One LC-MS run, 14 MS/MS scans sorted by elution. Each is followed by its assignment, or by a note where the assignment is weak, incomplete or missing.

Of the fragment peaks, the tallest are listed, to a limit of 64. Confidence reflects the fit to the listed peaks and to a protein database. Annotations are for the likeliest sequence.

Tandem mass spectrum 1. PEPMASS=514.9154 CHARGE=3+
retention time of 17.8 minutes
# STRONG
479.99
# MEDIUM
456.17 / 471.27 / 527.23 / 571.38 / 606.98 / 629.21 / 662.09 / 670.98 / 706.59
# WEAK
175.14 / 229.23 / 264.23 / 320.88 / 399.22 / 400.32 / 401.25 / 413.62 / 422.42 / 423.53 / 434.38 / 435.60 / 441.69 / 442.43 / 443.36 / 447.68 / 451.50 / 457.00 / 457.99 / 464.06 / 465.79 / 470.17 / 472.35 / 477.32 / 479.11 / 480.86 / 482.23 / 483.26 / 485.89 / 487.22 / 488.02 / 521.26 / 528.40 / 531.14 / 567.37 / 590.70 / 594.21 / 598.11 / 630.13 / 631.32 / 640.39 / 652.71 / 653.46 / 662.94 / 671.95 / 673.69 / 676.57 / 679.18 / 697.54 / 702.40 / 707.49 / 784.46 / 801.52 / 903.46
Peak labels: 456.17: y3 | 527.23: y4 | 640.39: y5 | 784.46: y7 | 571.38: y10^2 | 606.98: y11^2 | 670.98: y12^2 | 706.59: y13^2 | 471.27: y13^3 | 903.46: b9 | 662.09: y12-H2O^2 | 441.69: y12-H2O^3 | 521.26: b5-H2O | 528.40: y4 13C
Putative IDs:
* MAQAHGYGSIASH[Carbamidomethyl]R (prob. 0.70)

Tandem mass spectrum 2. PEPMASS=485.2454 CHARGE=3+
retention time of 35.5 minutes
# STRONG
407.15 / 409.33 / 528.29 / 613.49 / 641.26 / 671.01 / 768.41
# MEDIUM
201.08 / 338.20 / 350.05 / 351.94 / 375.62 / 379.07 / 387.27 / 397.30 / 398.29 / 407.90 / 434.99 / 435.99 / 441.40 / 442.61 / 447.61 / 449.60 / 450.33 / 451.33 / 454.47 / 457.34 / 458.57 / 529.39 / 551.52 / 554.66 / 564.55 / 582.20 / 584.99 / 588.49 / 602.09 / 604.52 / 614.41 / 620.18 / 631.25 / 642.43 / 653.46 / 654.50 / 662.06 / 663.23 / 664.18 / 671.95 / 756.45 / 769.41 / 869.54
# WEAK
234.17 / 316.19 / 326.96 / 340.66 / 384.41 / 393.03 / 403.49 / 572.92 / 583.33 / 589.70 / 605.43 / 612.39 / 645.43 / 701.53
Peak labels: 234.17: y2 | 397.30: y3 | 528.29: y4 | 641.26: y5 | 756.45: y6 | 613.49: y9^2 | 409.33: y9^3 | 671.01: y10^2 | 350.05: b5^2 | 407.15: b6^2 | 201.08: a2 | 642.43: y5 13C
Putative IDs:
* IDH[Carbamidomethyl]KFDLMYSK (prob. 0.40)
* ID[Carbamidomethyl]HKFDLMYSK (prob. 0.15)
* IDHK[Carbamidomethyl]FDLMYSK (prob. 0.15)
Too few site-determining ions to place the modification firmly.

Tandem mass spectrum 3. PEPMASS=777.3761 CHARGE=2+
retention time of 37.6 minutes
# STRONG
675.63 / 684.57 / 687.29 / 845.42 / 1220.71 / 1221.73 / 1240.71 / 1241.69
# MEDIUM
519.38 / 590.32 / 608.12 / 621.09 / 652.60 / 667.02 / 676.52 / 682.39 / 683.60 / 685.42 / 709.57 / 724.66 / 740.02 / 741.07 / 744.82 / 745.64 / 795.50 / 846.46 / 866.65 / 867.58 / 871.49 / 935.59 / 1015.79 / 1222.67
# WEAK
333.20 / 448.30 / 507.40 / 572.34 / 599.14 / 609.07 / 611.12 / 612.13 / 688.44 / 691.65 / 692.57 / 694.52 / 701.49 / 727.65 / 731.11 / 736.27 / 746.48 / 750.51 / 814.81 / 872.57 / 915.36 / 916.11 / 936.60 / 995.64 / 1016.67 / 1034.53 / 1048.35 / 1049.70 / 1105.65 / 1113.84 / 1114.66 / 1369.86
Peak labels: 448.30: y4 | 519.38: y5 | 682.39: y6 | 795.50: y7 | 866.65: y8 | 995.64: y9 | 1220.71: y11 | 611.12: y11^2 | 684.57: y12^2 | 333.20: b3 | 687.29: b6 | 871.49: b8 | 1034.53: b9 | 675.63: y12-H2O^2 | 688.44: b6 13C | 872.57: b8 13C | 1221.73: y11 13C
Putative IDs:
* GQM[Oxidation]PQEALYAATEK isolated at M+1 (prob. 0.99)
Theoretical neutral mass: 1551.7239 Da

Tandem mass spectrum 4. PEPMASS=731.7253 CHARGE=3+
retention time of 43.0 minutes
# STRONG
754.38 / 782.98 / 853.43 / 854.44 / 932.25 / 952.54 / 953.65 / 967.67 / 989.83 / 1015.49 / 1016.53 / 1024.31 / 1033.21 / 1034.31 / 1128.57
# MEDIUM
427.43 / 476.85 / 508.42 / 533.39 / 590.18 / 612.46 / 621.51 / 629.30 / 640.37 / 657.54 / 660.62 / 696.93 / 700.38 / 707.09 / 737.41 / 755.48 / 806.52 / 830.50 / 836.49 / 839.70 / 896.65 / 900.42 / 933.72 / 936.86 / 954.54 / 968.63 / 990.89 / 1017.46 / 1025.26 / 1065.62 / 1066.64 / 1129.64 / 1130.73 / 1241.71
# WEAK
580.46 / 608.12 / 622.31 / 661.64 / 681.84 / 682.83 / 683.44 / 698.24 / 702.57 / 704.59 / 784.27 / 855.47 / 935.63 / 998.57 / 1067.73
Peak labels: 640.37: y5 | 754.38: y6 | 853.43: y7 | 427.43: y7^2 | 952.54: y8 | 476.85: y8^2 | 1065.62: y9 | 533.39: y9^2 | 590.18: y10^2 | 682.83: y12^2 | 782.98: y14^2 | 839.70: y15^2 | 896.65: y16^2 | 932.25: y17^2 | 989.83: y18^2 | 1033.21: y19^2 | 629.30: b6 | 700.38: b7 | 900.42: b9 | 1015.49: b10 | 508.42: b10^2 | 1128.57: b11 | 1241.71: b12 | 621.51: b12^2 | 967.67: b18^2 | 1024.31: b19^2 | 737.41: y6-NH3 | 836.49: y7-NH3 | 755.48: y6 13C | 854.44: y7 13C | 953.65: y8 13C | 1016.53: b10 13C | 1066.64: y9 13C | 1129.64: b11 13C
Putative IDs:
* KSDANLAEADIIVVNGH[Carbamidomethyl]EIK (prob. 0.45)
* KSDANLAEADIIVVNGHE[Carbamidomethyl]IK (prob. 0.30)
Too few site-determining ions to place the modification firmly.

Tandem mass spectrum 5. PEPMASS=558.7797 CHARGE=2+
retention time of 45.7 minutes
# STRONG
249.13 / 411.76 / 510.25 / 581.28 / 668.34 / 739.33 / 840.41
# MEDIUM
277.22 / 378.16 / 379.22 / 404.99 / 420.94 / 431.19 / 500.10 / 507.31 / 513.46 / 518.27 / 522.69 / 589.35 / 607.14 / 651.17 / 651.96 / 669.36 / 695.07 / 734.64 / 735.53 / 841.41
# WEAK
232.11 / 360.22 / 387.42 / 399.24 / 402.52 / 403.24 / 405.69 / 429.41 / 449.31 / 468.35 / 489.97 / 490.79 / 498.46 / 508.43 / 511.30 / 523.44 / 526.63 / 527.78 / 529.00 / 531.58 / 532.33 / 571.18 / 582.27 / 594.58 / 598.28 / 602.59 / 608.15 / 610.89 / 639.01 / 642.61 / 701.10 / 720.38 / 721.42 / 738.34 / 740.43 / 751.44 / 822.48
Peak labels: none
Putative IDs: unidentified

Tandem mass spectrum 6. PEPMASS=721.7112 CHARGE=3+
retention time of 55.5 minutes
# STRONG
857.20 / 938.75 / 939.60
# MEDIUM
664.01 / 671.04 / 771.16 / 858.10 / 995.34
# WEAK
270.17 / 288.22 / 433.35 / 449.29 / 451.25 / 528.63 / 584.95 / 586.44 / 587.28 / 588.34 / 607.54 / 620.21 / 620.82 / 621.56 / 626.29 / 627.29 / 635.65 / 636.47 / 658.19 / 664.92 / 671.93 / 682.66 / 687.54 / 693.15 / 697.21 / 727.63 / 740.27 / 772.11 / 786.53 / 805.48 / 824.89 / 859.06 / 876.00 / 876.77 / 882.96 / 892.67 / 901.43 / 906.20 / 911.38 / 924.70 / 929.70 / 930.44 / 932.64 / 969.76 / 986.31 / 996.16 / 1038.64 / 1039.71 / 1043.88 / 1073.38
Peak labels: 586.44: y5 | 584.95: y10^2 | 635.65: y11^2 | 671.04: y12^2 | 771.16: y14^2 | 857.20: y15^2 | 938.75: y16^2 | 664.01: y17^3 | 929.70: y16-H2O^2 | 270.17: b3-H2O | 626.29: y16^3 or y11-H2O^2 | 587.28: y5 13C
Putative IDs:
* SSIYD[Carbamidomethyl]SLATLQNNLPGEKR (prob. 0.90)
Theoretical neutral mass: 2162.0968 Da | Precursor mass error: +6.9 ppm

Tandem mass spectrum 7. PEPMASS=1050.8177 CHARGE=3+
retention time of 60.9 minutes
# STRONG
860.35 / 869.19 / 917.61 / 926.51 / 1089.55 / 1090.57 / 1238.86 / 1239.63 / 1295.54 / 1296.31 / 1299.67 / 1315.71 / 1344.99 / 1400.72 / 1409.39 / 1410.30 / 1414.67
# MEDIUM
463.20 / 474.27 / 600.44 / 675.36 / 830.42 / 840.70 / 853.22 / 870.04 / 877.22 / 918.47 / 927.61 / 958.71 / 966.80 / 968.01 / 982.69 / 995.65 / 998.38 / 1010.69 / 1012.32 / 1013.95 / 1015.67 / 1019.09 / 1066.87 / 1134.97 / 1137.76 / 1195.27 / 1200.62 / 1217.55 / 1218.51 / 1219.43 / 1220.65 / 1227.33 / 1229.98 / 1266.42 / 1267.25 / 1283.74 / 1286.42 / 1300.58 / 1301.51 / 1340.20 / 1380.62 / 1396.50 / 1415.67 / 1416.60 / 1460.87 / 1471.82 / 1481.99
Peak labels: 474.27: y3 | 830.42: y6 | 917.61: y7 | 1089.55: y9 | 1217.55: y10 | 1380.62: y11 | 869.19: y15^2 | 926.51: y16^2 | 1137.76: y20^2 | 1195.27: y21^2 | 1238.86: y22^2 | 1295.54: y23^2 | 1344.99: y24^2 | 1409.39: y25^2 | 463.20: b3 | 675.36: b5 | 1299.67: b11 | 1414.67: b12 | 958.71: b17-H2O^2 | 1200.62: b10 or y10-NH3 | 918.47: y7 13C | 1090.57: y9 13C | 1300.58: b11 13C | 1415.67: b12 13C
Putative IDs:
* FWEVISDEHGVDPTGTYQGDSDLQLE[Carbamidomethyl]R (prob. 0.65)
* FWEVISDEHGVDPTGTYQGDSD[Carbamidomethyl]LQLER (prob. 0.05)
Too few site-determining ions to place the modification firmly.

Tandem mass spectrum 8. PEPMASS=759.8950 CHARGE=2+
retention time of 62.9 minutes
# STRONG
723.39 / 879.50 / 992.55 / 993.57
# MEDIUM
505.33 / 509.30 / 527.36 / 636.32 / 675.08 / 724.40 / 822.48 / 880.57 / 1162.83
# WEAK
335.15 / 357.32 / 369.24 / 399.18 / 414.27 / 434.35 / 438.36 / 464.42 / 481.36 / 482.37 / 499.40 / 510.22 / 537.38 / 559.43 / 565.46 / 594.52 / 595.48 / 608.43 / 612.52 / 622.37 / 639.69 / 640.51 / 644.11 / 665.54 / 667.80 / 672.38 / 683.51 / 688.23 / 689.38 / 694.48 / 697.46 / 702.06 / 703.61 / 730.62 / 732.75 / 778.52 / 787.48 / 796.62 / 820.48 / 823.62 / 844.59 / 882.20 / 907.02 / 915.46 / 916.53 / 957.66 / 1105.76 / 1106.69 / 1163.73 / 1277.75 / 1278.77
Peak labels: 335.15: y2 | 434.35: y3 | 505.33: y4 | 636.32: y5 | 723.39: y6 | 822.48: y7 | 879.50: y8 | 992.55: y9 | 1105.76: y10 | 1162.83: y11 | 1277.75: y12 | 675.08: y13^2 | 703.61: y14^2 | 357.32: b4 | 414.27: b5 | 527.36: b6 | 640.51: b7 | 697.46: b8 | 796.62: b9 | 509.30: b6-H2O | 622.37: b7-H2O | 778.52: b9-H2O | 499.40: a6 | 510.22: b6-H2O 13C | 724.40: y6 13C | 823.62: y7 13C | 880.57: y8 13C | 993.57: y9 13C | 1106.69: y10 13C | 1163.73: y11 13C | 1278.77: y12 13C
Putative IDs:
* IGAN[Deamidated]GILGVSMAVC[Carbamidomethyl]R (prob. 0.98)
Theoretical neutral mass: 1517.7694 Da | Precursor mass error: +4.0 ppm

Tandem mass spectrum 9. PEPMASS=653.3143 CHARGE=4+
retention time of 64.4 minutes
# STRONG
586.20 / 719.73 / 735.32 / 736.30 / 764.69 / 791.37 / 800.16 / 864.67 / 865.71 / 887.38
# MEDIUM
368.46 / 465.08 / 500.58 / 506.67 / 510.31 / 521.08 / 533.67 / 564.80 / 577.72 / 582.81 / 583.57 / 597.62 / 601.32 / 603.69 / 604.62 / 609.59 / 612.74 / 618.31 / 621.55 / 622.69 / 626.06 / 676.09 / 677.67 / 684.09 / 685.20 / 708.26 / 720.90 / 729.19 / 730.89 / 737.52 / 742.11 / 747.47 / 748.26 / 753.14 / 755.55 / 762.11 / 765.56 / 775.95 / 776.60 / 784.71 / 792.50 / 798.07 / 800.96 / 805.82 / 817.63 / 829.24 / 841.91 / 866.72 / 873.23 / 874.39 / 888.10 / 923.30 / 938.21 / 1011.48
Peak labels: 735.32: y7 | 1011.48: y9 | 685.20: y13^2 | 841.91: y16^2 | 829.24: b7 | 564.80: b10^2 | 764.69: b14^2 | 800.16: b15^2 | 791.37: b15-H2O^2 | 736.30: y7 13C
Putative IDs:
* AYHEQLSVAEITN[Deamidated]AAFEPASMMAK (prob. 0.65)
* AYHEQLSVAEITNAAFEPASMMAK isolated at M+1 (prob. 0.10)
Either deamidation, or the instrument picked a heavier isotope.

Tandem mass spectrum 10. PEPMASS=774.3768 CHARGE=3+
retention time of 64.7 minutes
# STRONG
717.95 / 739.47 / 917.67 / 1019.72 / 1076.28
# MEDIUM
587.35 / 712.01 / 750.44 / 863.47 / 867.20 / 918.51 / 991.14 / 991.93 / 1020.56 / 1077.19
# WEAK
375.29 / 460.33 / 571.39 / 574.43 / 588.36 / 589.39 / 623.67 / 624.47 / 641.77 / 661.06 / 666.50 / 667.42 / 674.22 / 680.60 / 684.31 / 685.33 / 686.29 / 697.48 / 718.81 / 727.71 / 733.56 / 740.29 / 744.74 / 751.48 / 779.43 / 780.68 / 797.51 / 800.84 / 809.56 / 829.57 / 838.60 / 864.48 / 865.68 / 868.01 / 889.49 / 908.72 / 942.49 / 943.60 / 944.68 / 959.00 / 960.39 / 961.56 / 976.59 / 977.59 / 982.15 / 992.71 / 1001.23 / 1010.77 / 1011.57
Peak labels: 697.48: y5 | 809.56: y13^2 | 867.20: y14^2 | 917.67: y15^2 | 991.14: y16^2 | 1019.72: y17^2 | 1076.28: y18^2 | 717.95: y18^3 | 739.47: b14^2 | 712.01: y18-H2O^3 or y18-NH3^3
Putative IDs:
* GILGFTDEELVSTDFVHD[Carbamidomethyl]NR (prob. 0.30)
* GILGFTDEELVSTDFVH[Carbamidomethyl]DNR (prob. 0.30)
* GILGFTDEELVSTD[Carbamidomethyl]FVHDNR (prob. 0.10)
Too few site-determining ions to place the modification firmly.

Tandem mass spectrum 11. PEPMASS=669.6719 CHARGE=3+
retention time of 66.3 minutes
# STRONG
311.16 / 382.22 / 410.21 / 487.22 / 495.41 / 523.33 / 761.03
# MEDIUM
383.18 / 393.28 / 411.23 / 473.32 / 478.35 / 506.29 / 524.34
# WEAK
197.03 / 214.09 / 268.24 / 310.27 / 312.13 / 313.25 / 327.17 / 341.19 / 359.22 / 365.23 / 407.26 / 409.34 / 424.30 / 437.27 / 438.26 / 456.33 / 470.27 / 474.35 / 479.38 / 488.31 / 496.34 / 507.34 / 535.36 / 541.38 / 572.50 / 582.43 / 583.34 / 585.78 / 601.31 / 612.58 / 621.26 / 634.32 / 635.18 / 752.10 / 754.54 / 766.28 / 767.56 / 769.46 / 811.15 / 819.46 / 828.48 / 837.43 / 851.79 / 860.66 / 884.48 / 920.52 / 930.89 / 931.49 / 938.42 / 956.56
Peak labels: 487.22: y4 | 828.48: y7 | 956.56: y8 | 535.36: y9^2 | 585.78: y10^2 | 621.26: y11^2 | 860.66: y15^2 | 327.17: b6^2 | 766.28: b7 | 837.43: b8 | 761.03: b14^2 | 582.43: y5-H2O | 819.46: b8-H2O | 752.10: b14-H2O^2 | 488.31: y4 13C
Putative IDs:
* SSIYDSLATLQNNLPGE[Carbamidomethyl]K (prob. 0.35)

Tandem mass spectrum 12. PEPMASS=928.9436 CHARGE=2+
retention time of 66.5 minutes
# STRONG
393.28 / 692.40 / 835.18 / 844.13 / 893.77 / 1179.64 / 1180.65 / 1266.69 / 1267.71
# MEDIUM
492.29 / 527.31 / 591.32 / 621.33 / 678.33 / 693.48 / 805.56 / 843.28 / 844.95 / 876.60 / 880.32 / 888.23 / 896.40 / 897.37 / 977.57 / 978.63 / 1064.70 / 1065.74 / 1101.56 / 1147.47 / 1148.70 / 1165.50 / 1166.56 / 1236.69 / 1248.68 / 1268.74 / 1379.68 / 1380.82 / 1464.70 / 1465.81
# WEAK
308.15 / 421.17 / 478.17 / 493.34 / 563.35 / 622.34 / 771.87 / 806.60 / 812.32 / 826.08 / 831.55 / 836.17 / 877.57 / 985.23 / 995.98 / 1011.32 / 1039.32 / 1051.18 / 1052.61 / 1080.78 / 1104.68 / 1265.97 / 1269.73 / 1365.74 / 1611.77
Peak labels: 393.28: y3 | 492.29: y4 | 621.33: y5 | 692.40: y6 | 805.56: y7 | 876.60: y8 | 977.57: y9 | 1064.70: y10 | 1179.64: y11 | 1266.69: y12 | 1379.68: y13 | 844.13: y15^2 | 893.77: y16^2 | 478.17: b4 | 591.32: b5 | 678.33: b6 | 880.32: b8 | 1052.61: b10 | 1165.50: b11 | 1236.69: b12 | 1365.74: b13 | 1464.70: b14 | 1611.77: b15 | 1248.68: y12-H2O | 1147.47: b11-H2O | 563.35: a5 | 622.34: y5 13C | 693.48: y6 13C | 806.60: y7 13C | 877.57: y8 13C | 978.63: y9 13C | 1065.74: y10 13C | 1166.56: b11 13C | 1180.65: y11 13C | 1267.71: y12 13C | 1380.82: y13 13C | 1465.81: b14 13C
Putative IDs:
* AVC[Carbamidomethyl]M[Oxidation]ISN[Deamidated]STAIAEVFAR (prob. 0.98)
Theoretical neutral mass: 1855.8808 Da | Precursor mass error: -4.4 ppm

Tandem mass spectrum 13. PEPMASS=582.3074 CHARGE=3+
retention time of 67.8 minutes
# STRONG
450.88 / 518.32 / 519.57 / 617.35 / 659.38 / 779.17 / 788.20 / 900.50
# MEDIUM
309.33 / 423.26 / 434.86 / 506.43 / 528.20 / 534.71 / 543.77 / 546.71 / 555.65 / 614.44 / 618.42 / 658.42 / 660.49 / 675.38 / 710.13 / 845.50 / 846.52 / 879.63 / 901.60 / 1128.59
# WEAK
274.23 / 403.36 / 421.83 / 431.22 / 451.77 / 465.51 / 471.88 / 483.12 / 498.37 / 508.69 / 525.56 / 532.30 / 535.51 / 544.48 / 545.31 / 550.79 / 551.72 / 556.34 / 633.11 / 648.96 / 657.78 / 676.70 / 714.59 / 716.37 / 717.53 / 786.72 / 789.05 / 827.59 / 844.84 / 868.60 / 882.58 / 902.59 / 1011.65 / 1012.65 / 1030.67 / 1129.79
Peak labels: 274.23: y2 | 518.32: y4 | 617.35: y5 | 309.33: y5^2 | 716.37: y6 | 900.50: y8 | 450.88: y8^2 | 543.77: y9^2 | 657.78: y11^2 | 714.59: y12^2 | 788.20: y13^2 | 431.22: b4 | 659.38: b6 | 845.50: b7 | 423.26: b7^2 | 471.88: b8^2 | 1128.59: b10 | 614.44: b11^2 | 882.58: y8-H2O | 648.96: y11-H2O^2 | 779.17: y13-H2O^2 | 506.43: b9-H2O^2 | 403.36: y3 or a4 | 618.42: y5 13C | 660.49: b6 13C | 846.52: b7 13C | 901.60: y8 13C
Putative IDs:
* AVFLDLE[Carbamidomethyl]PSVVDEVR (prob. 0.75)

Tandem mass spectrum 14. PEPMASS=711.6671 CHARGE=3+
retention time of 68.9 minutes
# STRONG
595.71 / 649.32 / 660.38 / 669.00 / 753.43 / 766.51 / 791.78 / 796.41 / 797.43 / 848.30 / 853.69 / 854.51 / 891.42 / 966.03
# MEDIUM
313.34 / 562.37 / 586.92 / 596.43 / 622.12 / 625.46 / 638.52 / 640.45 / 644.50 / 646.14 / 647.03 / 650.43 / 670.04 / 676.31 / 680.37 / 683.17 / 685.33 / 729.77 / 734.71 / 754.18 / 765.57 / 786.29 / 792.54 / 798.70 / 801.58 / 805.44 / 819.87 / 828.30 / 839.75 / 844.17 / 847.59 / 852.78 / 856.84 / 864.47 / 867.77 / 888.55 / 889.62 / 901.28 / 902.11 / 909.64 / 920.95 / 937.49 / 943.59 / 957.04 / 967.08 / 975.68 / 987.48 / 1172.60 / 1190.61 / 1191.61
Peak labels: 562.37: y6 | 649.32: y7 | 796.41: y8 | 943.59: y9 | 828.30: b8 | 1190.61: b11 | 595.71: b11^2 | 786.29: b14^2 | 586.92: b11-H2O^2 | 660.38: b12-H2O^2 | 650.43: y7 13C | 797.43: y8 13C
Putative IDs:
* AIGVED[Carbamidomethyl]DAFNTFFSETGAGK (prob. 0.15)
* AIGVEDD[Carbamidomethyl]AFNTFFSETGAGK (prob. 0.15)
* AIGVE[Carbamidomethyl]DDAFNTFFSETGAGK (prob. 0.10)
Too few site-determining ions to place the modification firmly.

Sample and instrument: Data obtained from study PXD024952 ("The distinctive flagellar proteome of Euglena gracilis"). The sample originates from Euglena gracilis. Proteins were proteolysed with trypsin. Fragmentation was carried out by CID, with LTQ Orbitrap Velos as the instrument. Fragment m/z values are accurate only to about 0.5.